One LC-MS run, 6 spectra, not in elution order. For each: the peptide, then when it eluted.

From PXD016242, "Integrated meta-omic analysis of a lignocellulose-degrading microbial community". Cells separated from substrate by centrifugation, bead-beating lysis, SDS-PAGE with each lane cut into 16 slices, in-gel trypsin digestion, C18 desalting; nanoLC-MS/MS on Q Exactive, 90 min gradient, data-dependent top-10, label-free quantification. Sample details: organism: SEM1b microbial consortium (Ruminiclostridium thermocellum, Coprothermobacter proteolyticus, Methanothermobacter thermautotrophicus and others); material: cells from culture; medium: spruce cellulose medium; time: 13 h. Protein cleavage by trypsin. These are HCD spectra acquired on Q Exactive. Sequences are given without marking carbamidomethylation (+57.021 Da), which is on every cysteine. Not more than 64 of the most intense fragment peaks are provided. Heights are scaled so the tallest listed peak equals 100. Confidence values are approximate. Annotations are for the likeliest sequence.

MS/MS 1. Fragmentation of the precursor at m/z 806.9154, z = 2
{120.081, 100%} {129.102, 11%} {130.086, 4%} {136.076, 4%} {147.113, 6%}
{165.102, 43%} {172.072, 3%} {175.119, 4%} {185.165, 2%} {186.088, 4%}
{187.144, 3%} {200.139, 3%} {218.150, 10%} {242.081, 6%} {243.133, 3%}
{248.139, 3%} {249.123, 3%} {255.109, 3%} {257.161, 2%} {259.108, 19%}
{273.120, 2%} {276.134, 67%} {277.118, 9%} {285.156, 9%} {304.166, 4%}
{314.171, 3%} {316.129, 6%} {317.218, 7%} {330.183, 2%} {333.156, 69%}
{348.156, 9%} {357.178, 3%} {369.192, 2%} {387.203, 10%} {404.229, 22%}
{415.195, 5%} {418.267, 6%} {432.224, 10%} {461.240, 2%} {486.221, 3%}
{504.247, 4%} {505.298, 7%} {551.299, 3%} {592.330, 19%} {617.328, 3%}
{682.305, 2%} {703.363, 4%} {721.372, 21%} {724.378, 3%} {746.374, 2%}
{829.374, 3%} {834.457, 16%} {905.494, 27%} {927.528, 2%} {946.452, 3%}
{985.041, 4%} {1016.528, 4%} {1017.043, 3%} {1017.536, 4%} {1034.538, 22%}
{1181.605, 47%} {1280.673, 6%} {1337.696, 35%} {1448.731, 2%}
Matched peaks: 147.113 [y1 +K], 218.150 [y2 +A], 317.218 [y3 +V], 418.267 [y4 +T], 505.298 [y5 +S], 592.330 [y6 +S], 721.372 [y7 +E], 834.457 [y8 +I], 905.494 [y9 +A], 1034.538 [y10 +E], 1181.605 [y11 +F], 1280.673 [y12 +V], 1337.696 [y13 +G], 276.134 [b2 +FQ], 333.156 [b3 +G], 432.224 [b4 +V], 129.102 [y1-H2O], 130.086 [y1-NH3], 200.139 [y2-H2O], 703.363 [y7-H2O], 1016.528 [y10-H2O], 724.378 [y14-H2O(2+)], 259.108 [b2-NH3], 316.129 [b3-NH3], 415.195 [b4-NH3], 248.139 [a2], 404.229 [a4], 186.088 [int(QG)], 243.133 [int(IE)], 249.123 [int(FE-CO)], 277.118 [int(FE)], 285.156 [int(QGV)], 304.166 [int(GVF)], 314.171 [int(EAI)], 348.156 [int(FEA)], 461.240 [int(FEAI)], 120.081 [imm(F)], 1017.536 [y10-H2O iso1]
Best hit: FQGVFEAIESSTVAK - 0.99
Eluted at 38.4 min

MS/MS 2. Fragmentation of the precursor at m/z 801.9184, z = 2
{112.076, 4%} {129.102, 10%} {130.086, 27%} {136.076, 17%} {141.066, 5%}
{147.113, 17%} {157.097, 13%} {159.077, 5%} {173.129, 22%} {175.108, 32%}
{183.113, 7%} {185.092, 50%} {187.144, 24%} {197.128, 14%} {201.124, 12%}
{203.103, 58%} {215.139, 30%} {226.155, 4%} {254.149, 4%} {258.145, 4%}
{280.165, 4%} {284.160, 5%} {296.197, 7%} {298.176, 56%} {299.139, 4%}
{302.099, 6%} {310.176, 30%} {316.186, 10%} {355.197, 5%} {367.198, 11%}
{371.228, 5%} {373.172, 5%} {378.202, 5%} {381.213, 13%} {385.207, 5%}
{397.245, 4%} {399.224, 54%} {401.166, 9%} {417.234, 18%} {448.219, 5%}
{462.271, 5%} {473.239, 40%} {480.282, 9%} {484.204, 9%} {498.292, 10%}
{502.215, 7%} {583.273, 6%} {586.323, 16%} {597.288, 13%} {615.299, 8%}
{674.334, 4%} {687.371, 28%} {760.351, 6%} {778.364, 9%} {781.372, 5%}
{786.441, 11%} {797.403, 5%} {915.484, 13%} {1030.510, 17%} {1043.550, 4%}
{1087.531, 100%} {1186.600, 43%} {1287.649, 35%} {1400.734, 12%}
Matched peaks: 147.113 [y1 +K], 310.176 [y2 +Y], 473.239 [y3 +Y], 586.323 [y4 +L], 687.371 [y5 +T], 786.441 [y6 +V], 915.484 [y7 +E], 1030.510 [y8 +D], 1087.531 [y9 +G], 1186.600 [y10 +V], 1287.649 [y11 +T], 1400.734 [y12 +L], 203.103 [b2 +TT], 316.186 [b3 +L], 417.234 [b4 +T], 129.102 [y1-H2O], 130.086 [y1-NH3], 185.092 [b2-H2O], 298.176 [b3-H2O], 399.224 [b4-H2O], 498.292 [b5-H2O], 175.108 [a2], 157.097 [int(VG)], 173.129 [int(TV-CO)], 183.113 [int(TV-H2O)], 187.144 [int(TL-CO)], 197.128 [int(TL-H2O)], 201.124 [int(TV)], 215.139 [int(TL)], 258.145 [int(TVG)], 302.099 [int(GDE)], 371.228 [int(LTVG)], 373.172 [int(TVGD)], 378.202 [int(TLY)], 401.166 [int(VGDE)], 136.076 [imm(Y)]
Best hit: TTLTVGDEVTLYYK - 0.99
Eluted at 33.6 min

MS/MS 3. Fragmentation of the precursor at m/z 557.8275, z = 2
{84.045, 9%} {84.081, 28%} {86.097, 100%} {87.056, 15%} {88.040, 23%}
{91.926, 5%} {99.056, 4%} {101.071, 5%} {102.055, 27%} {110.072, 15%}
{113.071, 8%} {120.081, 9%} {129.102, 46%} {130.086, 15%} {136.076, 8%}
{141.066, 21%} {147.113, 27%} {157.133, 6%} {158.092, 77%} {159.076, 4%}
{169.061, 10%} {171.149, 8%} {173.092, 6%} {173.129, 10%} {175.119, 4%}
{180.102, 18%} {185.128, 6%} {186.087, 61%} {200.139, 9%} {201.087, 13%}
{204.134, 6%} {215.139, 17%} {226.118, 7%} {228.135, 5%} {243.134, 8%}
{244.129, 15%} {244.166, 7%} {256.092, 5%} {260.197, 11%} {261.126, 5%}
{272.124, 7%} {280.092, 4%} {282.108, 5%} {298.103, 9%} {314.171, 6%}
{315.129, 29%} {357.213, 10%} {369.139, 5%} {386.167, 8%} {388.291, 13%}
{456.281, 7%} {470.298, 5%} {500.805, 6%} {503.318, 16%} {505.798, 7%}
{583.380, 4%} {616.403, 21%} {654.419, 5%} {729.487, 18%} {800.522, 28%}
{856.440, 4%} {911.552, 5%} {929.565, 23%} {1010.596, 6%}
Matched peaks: 147.113 [y1 +K], 260.197 [y2 +I], 388.291 [y3 +K], 503.318 [y4 +D], 616.403 [y5 +I], 729.487 [y6 +L], 800.522 [y7 +A], 929.565 [y8 +E], 500.805 [y9(2+) +A], 186.087 [b2 +NA], 315.129 [b3 +E], 386.167 [b4 +A], 129.102 [y1-H2O], 130.086 [y1-NH3], 911.552 [y8-H2O], 456.281 [y8-H2O(2+)], 169.061 [b2-NH3], 298.103 [b3-NH3], 369.139 [b4-NH3], 87.056 [a1], 158.092 [a2], 157.133 [int(AL-CO)], 173.092 [int(AE-CO)], 185.128 [int(AL)], 201.087 [int(AE)], 244.129 [int(DK)], 272.124 [int(AEA)], 314.171 [int(EAL)], 357.213 [int(IDK)], 470.298 [int(LIDK)], 84.045 [imm(E-H2O)], 84.081 [imm(K-NH3)], 86.097 [imm(L/I)], 88.040 [imm(D)], 102.055 [imm(E)]
Best hit: NAEALIDKIK - 0.99
Eluted at 18.5 min

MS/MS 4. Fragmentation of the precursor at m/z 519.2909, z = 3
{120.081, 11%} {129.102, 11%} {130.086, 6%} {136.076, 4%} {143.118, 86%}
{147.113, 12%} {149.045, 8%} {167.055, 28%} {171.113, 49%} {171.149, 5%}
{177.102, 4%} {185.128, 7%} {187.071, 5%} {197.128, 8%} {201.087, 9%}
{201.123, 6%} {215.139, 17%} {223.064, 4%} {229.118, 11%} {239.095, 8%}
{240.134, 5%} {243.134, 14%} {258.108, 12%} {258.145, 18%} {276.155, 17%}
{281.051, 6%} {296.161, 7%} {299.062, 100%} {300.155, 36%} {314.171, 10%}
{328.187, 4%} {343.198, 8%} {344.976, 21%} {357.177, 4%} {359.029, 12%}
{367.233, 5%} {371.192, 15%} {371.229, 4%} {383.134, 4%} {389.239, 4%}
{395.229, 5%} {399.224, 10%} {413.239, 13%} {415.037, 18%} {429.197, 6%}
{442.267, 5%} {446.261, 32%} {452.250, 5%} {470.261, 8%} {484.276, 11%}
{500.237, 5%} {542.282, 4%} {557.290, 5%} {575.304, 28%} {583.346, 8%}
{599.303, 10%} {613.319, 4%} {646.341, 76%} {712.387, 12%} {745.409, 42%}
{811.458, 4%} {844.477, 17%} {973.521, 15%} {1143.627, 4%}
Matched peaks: 147.113 [y1 +K], 276.155 [y2 +E], 389.239 [y3 +L], 446.261 [y4 +G], 575.304 [y5 +E], 646.341 [y6 +A], 745.409 [y7 +V], 844.477 [y8 +V], 973.521 [y9 +E], 1143.627 [y11 +AV], 171.113 [b2 +GL], 300.155 [b3 +E], 413.239 [b4 +I], 484.276 [b5 +A], 583.346 [b6 +V], 712.387 [b7 +E], 811.458 [b8 +V], 129.102 [y1-H2O], 130.086 [y1-NH3], 258.145 [y2-H2O], 371.229 [y3-H2O], 557.290 [y5-H2O], 395.229 [b4-H2O], 143.118 [a2], 185.128 [int(IA)], 187.071 [int(EG)], 201.087 [int(AE)], 201.123 [int(VE-CO)], 215.139 [int(LE-CO)], 229.118 [int(VE)], 243.134 [int(LE)], 258.108 [int(AEG)], 296.161 [int(EIA-H2O)], 314.171 [int(EIA)], 328.187 [int(VEV)], 357.177 [int(VAEG)], 371.192 [int(AEGL)], 399.224 [int(AVEV)], 429.197 [int(EGLE)]
Best hit: GLEIAVEVVAEGLEK - 0.99
Eluted at 52.9 min

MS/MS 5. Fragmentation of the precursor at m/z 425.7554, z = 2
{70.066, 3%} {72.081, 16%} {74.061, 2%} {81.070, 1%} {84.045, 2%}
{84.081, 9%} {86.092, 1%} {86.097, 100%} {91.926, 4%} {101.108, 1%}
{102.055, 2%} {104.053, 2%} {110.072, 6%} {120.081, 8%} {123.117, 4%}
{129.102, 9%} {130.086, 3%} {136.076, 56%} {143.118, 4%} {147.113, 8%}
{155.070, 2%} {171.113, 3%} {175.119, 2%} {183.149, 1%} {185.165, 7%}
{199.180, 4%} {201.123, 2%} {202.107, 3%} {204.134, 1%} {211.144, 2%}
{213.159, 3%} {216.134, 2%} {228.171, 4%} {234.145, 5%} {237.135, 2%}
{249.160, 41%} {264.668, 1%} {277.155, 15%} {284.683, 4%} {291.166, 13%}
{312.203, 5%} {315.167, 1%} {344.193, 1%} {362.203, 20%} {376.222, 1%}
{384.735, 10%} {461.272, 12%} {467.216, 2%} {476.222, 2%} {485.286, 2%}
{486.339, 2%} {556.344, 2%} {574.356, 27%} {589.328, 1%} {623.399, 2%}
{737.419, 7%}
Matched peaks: 147.113 [y1 +K], 234.145 [y2 +S], 291.166 [y3 +G], 362.203 [y4 +A], 461.272 [y5 +V], 574.356 [y6 +L], 737.419 [y7 +Y], 277.155 [b2 +LY], 129.102 [y1-H2O], 130.086 [y1-NH3], 216.134 [y2-H2O], 344.193 [y4-H2O], 556.344 [y6-H2O], 249.160 [a2], 143.118 [int(VA-CO)], 171.113 [int(VA)], 185.165 [int(LV-CO)], 213.159 [int(LV)], 315.167 [int(VAGS)], 376.222 [int(YLV)], 72.081 [imm(V)], 84.081 [imm(K-NH3)], 86.097 [imm(L/I)], 101.108 [imm(K)], 136.076 [imm(Y)]
Best hit: LYLVAGSK - 0.99
Eluted at 17.5 min

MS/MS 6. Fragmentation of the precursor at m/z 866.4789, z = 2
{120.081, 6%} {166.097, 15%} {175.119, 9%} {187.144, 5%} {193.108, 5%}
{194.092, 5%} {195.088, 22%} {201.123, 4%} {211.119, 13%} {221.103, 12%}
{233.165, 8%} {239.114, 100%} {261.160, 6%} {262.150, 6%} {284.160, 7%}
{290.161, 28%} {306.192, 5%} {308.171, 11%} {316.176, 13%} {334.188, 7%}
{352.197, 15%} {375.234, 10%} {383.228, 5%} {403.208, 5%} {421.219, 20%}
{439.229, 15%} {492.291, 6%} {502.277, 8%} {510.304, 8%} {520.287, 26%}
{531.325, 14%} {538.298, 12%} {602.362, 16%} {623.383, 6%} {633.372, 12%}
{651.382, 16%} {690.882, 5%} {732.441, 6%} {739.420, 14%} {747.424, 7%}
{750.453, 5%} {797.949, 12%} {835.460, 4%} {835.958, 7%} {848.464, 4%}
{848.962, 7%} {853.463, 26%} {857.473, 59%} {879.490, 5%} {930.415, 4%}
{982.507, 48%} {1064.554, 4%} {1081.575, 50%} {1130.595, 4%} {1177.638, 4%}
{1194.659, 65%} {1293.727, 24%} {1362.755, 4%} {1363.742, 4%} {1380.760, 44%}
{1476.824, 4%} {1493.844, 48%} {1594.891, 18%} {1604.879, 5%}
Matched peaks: 175.119 [y1 +R], 262.150 [y2 +S], 375.234 [y3 +L], 531.325 [y5 +GV], 602.362 [y6 +A], 739.420 [y7 +H], 853.463 [y8 +N], 982.507 [y9 +E], 1081.575 [y10 +V], 1194.659 [y11 +L], 1293.727 [y12 +V], 1380.760 [y13 +S], 690.882 [y13(2+)], 1493.844 [y14 +L], 747.424 [y14(2+)], 1594.891 [y15 +T], 797.949 [y15(2+)], 239.114 [b2 +HT], 352.197 [b3 +L], 439.229 [b4 +S], 538.298 [b5 +V], 651.382 [b6 +L], 750.453 [b7 +V], 879.490 [b8 +E], 1130.595 [b10 +NH], 835.460 [y8-H2O], 1064.554 [y10-NH3], 1177.638 [y11-NH3], 1362.755 [y13-H2O], 1363.742 [y13-NH3], 1476.824 [y14-NH3], 221.103 [b2-H2O], 334.188 [b3-H2O], 421.219 [b4-H2O], 520.287 [b5-H2O], 633.372 [b6-H2O], 732.441 [b7-H2O], 211.119 [a2], 510.304 [a5], 623.383 [a6], 857.473 [precursor-H2O(2+)], 201.123 [int(LS)]
Best hit: HTLSVLVENHAGVLSR - 0.99
Eluted at 18.8 min